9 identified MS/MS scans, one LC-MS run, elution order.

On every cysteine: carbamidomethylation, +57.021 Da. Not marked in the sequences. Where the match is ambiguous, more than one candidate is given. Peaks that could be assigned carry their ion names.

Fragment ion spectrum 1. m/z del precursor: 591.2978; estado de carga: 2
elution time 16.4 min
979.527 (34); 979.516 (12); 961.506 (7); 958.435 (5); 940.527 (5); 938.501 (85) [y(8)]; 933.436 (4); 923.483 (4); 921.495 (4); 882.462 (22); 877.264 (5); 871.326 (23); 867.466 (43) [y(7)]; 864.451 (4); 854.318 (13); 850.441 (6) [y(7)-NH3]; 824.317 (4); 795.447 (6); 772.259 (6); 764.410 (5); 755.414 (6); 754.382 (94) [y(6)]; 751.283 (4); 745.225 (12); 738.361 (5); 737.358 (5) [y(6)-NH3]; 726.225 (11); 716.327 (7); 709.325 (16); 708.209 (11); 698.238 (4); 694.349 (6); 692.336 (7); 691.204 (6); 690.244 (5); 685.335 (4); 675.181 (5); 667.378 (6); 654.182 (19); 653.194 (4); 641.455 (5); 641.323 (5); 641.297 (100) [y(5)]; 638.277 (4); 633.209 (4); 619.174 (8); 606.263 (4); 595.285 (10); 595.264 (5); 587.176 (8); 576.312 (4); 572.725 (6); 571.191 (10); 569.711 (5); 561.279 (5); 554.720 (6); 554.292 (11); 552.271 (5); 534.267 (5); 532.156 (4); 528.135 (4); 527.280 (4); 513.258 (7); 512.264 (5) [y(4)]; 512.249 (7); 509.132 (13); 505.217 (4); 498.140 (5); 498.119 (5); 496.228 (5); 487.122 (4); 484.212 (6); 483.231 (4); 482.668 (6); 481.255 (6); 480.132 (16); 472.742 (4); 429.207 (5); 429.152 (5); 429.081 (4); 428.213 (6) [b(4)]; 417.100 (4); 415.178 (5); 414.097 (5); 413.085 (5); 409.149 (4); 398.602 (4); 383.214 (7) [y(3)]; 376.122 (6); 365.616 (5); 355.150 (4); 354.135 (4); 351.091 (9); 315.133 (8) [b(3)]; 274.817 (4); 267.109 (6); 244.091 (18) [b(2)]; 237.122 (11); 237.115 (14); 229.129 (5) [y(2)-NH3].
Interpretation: DQALIEEHAR [99%]
Mods: none
Bonds covered: 6 of 9

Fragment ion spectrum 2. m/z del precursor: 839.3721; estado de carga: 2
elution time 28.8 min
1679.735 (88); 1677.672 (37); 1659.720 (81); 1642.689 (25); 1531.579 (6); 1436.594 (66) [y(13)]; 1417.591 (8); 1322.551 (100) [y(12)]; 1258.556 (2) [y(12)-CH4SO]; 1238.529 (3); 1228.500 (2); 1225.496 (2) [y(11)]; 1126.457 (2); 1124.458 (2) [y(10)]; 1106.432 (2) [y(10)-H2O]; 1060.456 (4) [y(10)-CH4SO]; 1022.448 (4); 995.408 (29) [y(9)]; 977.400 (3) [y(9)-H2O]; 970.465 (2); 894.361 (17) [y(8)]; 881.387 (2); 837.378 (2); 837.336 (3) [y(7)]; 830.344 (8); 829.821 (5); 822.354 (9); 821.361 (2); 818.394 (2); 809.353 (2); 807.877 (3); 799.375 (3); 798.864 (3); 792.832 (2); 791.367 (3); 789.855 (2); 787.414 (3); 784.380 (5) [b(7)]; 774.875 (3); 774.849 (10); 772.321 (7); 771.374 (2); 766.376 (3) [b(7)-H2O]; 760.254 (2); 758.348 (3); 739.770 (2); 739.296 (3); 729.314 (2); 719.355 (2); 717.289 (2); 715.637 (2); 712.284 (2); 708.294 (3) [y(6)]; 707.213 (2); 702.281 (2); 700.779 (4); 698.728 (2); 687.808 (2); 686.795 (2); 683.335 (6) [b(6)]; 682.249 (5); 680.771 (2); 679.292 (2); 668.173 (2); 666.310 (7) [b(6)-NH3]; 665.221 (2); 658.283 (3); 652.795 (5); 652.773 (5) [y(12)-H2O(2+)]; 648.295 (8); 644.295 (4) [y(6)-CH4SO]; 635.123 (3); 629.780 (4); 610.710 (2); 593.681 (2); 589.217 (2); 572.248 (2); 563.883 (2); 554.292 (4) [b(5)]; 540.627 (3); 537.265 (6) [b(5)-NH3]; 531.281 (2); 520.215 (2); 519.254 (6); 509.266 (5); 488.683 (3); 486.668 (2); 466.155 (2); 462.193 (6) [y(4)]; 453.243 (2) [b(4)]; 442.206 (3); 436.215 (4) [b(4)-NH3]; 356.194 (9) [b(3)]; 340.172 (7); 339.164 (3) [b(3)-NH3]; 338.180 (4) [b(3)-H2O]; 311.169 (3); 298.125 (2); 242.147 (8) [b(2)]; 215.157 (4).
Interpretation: QLNPTETGEM[Oxidation]VDGDR [99%]
Mods: oxidation on M10
Bonds covered: 9 of 14

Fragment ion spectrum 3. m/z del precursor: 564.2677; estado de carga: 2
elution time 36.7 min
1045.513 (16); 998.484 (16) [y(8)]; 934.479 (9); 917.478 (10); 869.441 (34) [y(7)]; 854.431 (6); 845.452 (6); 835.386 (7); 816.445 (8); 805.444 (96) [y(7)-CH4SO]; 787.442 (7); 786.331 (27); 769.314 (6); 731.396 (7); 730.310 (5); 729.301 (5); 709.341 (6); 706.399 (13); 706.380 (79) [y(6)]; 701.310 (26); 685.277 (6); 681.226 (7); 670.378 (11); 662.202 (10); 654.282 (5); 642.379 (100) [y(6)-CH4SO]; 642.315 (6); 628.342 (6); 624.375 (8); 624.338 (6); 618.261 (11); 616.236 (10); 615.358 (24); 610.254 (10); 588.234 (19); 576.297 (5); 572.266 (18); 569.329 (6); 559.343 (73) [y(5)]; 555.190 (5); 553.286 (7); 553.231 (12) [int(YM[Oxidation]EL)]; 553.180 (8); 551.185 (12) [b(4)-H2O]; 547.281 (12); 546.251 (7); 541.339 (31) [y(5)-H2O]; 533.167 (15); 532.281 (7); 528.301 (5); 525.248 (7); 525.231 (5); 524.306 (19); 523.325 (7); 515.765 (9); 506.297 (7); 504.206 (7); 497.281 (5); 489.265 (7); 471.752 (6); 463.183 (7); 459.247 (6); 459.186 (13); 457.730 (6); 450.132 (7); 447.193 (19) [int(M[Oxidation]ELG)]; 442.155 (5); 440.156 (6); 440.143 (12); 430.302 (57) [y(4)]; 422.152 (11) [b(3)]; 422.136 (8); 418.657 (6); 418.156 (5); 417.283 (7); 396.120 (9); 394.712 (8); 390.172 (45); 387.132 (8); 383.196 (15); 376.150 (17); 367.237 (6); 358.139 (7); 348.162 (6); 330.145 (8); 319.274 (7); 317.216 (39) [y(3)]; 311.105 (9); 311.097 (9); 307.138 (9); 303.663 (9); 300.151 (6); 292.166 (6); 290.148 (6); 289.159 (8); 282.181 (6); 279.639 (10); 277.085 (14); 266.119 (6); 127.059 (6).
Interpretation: EEYM[Oxidation]ELGLK [99%]
Mods: oxidation on M4
Bonds covered: 6 of 8

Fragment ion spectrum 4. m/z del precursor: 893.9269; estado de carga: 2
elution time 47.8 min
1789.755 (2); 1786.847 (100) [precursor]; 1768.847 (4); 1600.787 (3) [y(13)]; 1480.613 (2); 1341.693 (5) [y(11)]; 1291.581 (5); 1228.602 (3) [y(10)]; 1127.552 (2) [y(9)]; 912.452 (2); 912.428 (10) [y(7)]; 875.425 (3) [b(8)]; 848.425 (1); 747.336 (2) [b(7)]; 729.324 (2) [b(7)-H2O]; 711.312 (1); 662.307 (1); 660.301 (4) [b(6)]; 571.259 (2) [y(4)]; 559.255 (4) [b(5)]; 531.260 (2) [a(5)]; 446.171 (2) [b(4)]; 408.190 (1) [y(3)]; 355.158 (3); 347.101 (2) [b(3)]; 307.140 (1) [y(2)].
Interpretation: GECVLTSKPPFYTCK [99%]
Mods: only the fixed ones
Bonds covered: 10 of 14

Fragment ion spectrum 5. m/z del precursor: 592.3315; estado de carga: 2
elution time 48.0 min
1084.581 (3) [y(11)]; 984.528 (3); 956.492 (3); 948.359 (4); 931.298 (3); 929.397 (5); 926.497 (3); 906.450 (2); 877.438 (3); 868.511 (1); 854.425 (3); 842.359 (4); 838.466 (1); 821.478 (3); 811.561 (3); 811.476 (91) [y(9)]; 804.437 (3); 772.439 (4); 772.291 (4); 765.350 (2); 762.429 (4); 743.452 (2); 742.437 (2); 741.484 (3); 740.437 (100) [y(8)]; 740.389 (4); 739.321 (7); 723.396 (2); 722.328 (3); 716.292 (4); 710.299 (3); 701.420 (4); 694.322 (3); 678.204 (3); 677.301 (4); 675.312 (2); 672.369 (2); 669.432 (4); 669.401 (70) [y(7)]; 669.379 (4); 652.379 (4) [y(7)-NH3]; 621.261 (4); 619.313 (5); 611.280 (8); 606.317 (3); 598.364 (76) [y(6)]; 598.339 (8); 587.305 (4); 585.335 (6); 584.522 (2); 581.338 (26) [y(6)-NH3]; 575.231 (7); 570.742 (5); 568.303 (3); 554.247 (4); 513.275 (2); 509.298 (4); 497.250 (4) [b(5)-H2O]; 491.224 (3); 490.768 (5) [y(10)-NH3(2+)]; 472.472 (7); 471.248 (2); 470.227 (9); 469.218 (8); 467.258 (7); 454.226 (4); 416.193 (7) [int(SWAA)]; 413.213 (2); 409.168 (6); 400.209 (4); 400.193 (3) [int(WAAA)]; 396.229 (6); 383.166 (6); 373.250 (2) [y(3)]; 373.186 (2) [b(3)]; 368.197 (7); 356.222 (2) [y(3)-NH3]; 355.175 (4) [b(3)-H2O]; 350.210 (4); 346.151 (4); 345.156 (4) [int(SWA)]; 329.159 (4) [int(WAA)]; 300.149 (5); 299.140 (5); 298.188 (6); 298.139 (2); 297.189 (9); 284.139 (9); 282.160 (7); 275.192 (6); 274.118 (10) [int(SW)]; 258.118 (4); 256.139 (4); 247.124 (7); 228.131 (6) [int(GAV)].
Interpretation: VSWAAAPGAVVR [99%]
Mods: none
Bonds covered: 6 of 11

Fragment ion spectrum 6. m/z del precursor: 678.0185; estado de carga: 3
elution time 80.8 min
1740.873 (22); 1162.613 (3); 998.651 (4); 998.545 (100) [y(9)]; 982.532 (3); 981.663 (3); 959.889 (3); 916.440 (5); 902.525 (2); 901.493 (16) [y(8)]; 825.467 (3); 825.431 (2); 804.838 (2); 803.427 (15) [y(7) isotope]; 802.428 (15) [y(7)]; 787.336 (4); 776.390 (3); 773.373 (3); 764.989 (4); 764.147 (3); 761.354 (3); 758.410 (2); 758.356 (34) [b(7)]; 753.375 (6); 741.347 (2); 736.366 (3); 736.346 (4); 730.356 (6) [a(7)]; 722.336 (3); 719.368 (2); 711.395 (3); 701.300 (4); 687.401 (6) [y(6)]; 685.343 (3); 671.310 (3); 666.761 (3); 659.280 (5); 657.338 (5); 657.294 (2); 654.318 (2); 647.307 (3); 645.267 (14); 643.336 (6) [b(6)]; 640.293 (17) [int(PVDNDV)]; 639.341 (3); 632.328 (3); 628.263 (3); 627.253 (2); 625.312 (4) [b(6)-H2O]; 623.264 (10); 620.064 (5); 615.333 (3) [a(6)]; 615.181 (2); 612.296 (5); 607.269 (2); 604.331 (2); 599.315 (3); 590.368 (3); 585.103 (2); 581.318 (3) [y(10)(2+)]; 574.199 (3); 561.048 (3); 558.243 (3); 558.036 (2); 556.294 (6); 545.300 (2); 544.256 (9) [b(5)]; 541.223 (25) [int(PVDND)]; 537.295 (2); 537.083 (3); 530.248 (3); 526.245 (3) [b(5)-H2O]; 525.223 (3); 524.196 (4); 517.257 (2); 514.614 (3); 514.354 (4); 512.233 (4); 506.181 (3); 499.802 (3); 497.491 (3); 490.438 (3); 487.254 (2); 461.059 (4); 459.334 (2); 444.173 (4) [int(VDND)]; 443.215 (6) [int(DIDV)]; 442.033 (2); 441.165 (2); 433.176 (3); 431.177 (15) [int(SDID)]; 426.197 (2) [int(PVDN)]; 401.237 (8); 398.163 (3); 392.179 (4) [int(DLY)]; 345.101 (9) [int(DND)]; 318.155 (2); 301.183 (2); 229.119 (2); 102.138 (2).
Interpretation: ISDIDVDLYPVDNDVIVK [90%]
Mods: none
Bonds covered: 8 of 17

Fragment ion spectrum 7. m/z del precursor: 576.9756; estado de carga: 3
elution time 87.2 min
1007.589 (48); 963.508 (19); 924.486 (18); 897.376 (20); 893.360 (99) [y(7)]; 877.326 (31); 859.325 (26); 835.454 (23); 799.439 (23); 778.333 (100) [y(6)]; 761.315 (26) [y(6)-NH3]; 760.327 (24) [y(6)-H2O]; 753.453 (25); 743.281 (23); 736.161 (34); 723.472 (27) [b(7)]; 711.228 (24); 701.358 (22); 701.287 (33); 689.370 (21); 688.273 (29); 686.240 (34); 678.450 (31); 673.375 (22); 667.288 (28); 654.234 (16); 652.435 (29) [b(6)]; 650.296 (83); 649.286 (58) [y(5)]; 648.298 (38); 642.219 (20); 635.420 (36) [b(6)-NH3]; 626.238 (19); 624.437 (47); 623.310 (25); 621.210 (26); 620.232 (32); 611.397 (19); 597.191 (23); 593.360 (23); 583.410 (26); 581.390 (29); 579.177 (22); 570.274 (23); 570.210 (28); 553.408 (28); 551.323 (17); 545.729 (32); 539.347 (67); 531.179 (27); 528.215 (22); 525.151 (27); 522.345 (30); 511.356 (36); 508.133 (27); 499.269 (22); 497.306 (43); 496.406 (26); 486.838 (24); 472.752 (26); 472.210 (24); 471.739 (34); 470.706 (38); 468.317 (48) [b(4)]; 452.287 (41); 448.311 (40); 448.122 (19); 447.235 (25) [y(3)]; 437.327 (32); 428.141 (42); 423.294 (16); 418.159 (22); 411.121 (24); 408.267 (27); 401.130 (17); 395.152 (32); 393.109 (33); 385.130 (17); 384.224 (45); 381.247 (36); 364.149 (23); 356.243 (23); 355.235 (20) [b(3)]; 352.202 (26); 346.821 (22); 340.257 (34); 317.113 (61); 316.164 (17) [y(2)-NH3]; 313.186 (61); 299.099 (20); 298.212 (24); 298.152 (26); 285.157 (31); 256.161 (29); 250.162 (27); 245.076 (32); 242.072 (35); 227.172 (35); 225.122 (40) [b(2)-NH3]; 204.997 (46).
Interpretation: LQIILAALDESDNWK [99%]
Mods: none
Bonds covered: 8 of 14

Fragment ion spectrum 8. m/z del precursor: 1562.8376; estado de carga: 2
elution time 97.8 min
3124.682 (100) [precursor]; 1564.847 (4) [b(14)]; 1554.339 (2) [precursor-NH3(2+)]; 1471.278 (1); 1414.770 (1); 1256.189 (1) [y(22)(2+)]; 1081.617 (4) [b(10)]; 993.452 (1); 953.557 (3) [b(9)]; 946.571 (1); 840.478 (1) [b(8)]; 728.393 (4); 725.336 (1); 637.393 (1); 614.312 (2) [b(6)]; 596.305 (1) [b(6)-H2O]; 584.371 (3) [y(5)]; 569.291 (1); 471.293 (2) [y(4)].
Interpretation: AIDQSVLLLQPEQELSLDSVFSQLPVQK [90%]
Mods: none
Bonds covered: 7 of 27

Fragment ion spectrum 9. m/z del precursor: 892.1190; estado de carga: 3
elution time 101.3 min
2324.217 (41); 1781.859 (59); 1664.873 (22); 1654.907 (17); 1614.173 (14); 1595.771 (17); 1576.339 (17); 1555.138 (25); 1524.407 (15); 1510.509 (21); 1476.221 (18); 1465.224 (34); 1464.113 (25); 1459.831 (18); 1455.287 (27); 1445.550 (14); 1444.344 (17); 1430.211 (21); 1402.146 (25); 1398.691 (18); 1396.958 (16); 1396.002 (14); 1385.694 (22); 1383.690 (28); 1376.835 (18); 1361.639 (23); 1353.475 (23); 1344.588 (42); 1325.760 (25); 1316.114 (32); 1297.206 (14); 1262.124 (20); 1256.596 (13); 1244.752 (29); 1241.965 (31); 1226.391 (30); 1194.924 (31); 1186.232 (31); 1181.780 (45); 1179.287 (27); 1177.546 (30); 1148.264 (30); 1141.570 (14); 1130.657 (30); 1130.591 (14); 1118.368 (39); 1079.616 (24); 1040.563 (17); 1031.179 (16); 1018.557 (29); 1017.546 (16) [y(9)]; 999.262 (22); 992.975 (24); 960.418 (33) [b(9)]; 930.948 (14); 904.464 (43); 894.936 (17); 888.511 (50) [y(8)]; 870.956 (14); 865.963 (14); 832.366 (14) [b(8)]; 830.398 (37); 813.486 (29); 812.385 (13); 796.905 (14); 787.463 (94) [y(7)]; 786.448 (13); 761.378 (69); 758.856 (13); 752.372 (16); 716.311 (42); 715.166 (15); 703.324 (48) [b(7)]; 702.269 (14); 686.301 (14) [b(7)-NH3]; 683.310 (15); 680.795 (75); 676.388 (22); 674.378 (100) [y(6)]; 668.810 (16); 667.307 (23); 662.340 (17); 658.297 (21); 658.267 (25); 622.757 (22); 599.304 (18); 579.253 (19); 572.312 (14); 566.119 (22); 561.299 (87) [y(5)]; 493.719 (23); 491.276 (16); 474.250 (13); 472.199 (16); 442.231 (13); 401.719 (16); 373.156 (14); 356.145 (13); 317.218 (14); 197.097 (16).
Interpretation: LSESNTAEQVDGEALLETLLSAIDR [90%]
Mods: none
Bonds covered: 8 of 24

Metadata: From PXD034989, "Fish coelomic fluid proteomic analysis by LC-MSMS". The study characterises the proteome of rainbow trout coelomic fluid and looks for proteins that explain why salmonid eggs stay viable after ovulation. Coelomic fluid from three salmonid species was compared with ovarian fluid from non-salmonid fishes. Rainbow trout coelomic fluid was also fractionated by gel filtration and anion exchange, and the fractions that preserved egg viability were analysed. The enzyme used for digestion was trypsin. Mass spectrometer used: timsTOF Pro.